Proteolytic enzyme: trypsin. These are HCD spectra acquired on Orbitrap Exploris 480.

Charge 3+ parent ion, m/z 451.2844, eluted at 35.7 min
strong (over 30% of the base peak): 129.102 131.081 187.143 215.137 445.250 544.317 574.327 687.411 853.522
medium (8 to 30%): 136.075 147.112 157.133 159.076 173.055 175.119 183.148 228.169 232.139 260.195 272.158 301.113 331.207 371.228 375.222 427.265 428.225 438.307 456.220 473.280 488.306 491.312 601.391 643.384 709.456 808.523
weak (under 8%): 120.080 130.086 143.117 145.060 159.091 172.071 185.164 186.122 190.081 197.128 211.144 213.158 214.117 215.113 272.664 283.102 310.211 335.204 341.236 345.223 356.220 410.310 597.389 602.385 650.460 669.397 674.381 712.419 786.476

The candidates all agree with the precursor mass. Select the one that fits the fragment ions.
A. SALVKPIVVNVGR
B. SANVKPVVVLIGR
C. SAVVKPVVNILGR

Option A, SALVKPIVVNVGR. Ion types: b and y; matched: 16 for A, 5 for B and 5 for C.

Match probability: 0.99
Peak identities: a(2) 131.08, b(2) 159.08, y(1) 175.12, y(2)-NH3 215.11, y(2) 232.14, b(3) 272.16, y(5)++ 272.66, internal-PIV 310.21, y(3) 331.21, b(4) 371.23, y(8)++ 427.27, y(4)-NH3 428.23, internal-LVKP 438.31, y(4) 445.25, y(9)++ 491.31, y(5) 544.32, y(11)++ 597.39, y(6) 643.38, b(7) 709.46, b(8) 808.52, y(8) 853.52